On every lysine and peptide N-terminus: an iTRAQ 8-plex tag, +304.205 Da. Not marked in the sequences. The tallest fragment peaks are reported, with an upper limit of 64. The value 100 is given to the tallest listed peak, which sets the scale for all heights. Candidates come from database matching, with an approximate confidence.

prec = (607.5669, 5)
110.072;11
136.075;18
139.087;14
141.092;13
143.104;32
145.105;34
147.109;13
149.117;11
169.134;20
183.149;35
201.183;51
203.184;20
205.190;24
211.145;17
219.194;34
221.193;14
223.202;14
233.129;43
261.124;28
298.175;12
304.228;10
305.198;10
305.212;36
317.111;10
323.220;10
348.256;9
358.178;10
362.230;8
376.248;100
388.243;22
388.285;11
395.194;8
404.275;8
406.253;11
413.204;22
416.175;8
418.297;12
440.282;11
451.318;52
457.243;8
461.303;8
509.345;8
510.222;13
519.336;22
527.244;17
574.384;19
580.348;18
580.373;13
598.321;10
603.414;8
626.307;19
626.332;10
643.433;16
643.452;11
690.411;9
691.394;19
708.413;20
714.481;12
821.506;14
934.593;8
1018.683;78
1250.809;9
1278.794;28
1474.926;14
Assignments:
  451.318 y1
  708.413 y3
  821.506 y4
  934.593 y5
  376.248 b1
  1018.683 b4
  1278.794 b6
  1474.926 b8
  690.411 y3-H2O
  691.394 y3-NH3
  348.256 a1
  1250.809 a6
  298.175 PLS internal
  317.111 SDN internal
  358.178 PYP internal
  413.204 PLSD internal
  416.175 SDNV internal
  457.243 PYPV internal
  527.244 PLSDN internal
  136.075 imm Y
  305.212 whole tag
Suggested sequence: APLKPYPVPLSDNVLIQEK
Confidence in the match: probable, 90%
Close rivals: none found
Modifications: only the fixed ones; Theoretical neutral mass: 3032.8042 Da; Mass error: -2.0 ppm; From protein: isoleucine--tRNA ligase (IARS1, A0ABI7X2A0); Residues: 1079-1097; Species: Felis catus; Observed mass: 3032.798 Da

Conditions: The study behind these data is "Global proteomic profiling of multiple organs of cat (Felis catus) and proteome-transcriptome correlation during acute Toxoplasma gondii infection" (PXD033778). This one is from Felis catus. The sample: time: 7 days post-infection. Digested with trypsin. MS instrument: TripleTOF 5600.